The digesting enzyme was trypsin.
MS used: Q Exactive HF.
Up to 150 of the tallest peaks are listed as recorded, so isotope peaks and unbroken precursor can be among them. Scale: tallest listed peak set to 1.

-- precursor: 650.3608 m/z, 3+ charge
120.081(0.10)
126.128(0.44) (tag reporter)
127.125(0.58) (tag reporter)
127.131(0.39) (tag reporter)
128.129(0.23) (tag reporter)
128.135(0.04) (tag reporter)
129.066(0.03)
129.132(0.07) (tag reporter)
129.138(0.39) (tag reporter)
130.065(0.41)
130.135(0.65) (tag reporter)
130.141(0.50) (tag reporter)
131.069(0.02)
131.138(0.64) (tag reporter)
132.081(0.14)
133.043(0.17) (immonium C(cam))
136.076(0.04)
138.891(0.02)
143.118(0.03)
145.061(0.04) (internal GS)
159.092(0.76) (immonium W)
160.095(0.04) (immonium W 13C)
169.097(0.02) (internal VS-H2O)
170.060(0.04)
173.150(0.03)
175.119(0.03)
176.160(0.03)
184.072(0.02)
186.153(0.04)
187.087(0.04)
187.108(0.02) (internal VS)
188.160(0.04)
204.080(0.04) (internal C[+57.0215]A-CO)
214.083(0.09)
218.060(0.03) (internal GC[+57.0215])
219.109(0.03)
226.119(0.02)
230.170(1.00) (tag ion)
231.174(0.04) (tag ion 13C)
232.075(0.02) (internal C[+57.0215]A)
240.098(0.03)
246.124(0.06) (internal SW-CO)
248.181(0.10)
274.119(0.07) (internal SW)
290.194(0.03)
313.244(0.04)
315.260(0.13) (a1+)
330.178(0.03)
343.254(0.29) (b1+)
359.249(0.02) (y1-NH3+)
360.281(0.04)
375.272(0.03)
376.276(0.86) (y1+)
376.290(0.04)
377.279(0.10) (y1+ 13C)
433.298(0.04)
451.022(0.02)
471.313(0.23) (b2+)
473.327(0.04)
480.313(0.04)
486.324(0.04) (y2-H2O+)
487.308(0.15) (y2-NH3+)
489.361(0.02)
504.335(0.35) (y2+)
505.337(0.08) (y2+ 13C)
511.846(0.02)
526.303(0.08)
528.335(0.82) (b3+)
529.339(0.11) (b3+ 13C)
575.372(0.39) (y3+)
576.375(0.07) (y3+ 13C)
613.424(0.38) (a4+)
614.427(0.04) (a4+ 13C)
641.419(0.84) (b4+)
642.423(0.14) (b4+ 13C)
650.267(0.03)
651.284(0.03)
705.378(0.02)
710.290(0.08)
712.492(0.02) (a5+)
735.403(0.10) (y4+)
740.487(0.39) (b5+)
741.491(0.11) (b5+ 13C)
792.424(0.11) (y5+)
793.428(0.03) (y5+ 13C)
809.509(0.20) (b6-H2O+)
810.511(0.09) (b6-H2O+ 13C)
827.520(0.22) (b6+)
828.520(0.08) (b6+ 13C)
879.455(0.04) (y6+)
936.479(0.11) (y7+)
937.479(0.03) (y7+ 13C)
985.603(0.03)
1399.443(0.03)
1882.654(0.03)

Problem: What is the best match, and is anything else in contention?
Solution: [+229.1629]-LQGIVSWGSGC[+57.0215]AQK[+229.1629] (confidence 0.99)

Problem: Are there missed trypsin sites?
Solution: No, none.

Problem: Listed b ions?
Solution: b1, b2, b3, b4, b5 and b6.

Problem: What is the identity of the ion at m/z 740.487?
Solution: m/z 740.487 corresponds to b5+, i.e. the first 5 residues (LQGIV), charge 1+.